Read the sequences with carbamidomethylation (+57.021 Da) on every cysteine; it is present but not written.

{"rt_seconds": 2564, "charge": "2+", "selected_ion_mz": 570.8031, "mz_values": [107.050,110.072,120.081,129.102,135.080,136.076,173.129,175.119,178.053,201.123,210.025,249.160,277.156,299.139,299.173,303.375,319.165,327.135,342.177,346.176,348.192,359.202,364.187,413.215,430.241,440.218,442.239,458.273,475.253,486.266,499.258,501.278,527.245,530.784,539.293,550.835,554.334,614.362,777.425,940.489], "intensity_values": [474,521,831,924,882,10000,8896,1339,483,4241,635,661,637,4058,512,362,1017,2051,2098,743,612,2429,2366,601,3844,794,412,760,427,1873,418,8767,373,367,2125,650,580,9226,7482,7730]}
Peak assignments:
mz,ion
175.12,y1
359.20,y3
430.24,y4
501.28,y5
614.36,y6
777.43,y7
940.49,y8
201.12,b2
364.19,b3
527.25,b4
342.18,y3-NH3
413.22,y4-NH3
299.17,y6-NH3++
346.18,b3-H2O
173.13,a2
499.26,a4
249.16,int IY-CO
277.16,int IY
299.14,int YY-CO
327.14,int YY
348.19,int YLA
440.22,int IYY
136.08,imm. Y
Candidates:
1. SIYYLAAPSR, fairly high
PTMs: none | Theoretical neutral mass: 1139.5975 Da | Precursor error: -5.1 ppm | Matched intensity: 86% | Backbone bonds with an ion: 7 of 9 | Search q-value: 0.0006

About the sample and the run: Protease for the digest: trypsin. Instrument used: Q Exactive. Fragmentation used: HCD.